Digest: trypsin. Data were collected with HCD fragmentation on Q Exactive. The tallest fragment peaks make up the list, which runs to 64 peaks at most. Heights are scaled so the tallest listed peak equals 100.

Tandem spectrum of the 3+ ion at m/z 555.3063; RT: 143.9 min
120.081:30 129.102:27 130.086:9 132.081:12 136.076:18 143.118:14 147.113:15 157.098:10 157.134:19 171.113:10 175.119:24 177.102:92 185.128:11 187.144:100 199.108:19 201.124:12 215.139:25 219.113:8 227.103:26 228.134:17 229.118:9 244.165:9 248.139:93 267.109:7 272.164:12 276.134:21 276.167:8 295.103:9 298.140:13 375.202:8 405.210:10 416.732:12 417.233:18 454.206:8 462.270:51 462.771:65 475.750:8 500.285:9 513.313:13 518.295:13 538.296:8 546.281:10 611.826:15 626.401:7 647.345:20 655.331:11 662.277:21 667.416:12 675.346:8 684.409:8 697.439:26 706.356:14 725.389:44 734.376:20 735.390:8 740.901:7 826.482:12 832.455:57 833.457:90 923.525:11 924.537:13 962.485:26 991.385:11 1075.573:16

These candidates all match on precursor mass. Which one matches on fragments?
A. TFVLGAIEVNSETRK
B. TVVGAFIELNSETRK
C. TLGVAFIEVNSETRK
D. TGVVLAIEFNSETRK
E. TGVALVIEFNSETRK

Candidate C.

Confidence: 99%
Marked peaks:
ion	m/z
y1	147.113
y6	734.376
y7	833.457
y7++	417.233
y8	962.485
y9	1075.573
y9++	538.296
y10++	611.826
y11++	647.345
y13++	725.389
b2	215.139
b3	272.164
y1-H2O	129.102
y1-NH3	130.086
b7-H2O	684.409
a2	187.144
a3	244.165
prec++	832.455
int. GVA	228.134
int. GVAF	375.202
imm. F	120.081
Probably mixed in: ALPEALLQPR (2+), giving y1 175.119, b2 185.128, y4 513.313, y5 626.401, y6 697.439, y7 826.482